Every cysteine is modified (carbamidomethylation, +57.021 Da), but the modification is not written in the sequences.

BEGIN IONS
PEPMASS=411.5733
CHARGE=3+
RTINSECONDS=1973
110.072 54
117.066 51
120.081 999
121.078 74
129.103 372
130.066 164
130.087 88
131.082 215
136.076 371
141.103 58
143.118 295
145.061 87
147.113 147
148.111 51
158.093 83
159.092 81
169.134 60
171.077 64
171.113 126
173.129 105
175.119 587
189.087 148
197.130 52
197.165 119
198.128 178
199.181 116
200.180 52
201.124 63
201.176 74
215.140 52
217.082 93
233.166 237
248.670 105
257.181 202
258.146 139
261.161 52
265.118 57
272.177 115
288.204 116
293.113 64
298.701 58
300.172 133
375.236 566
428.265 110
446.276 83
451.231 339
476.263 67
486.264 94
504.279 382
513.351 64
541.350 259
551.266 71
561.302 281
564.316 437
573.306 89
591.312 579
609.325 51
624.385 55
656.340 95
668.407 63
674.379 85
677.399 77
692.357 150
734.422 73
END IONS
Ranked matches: {"KLWLTSESLR": 0.99}
Modifications: none | Bonds covered: 7 of 9
Annotated peaks:
175.119  y1 +R
288.204  y2 +L
375.236  y3 +S
504.279  y4 +E
591.312  y5 +S
692.357  y6 +T
428.265  b3 +KLW
541.350  b4 +L
158.093  y1-NH3
486.264  y4-H2O
573.306  y5-H2O
624.385  b5-H2O
159.092  immonium W

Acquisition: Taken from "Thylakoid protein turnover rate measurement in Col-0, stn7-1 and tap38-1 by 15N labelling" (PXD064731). Species of origin: Arabidopsis thaliana. Experimental condition: strain: Col-0; genotype: wild type; treatment: 15N metabolic labelling. Digestion protease: trypsin. Precursors were fragmented using HCD; instrument: Orbitrap Exploris 240.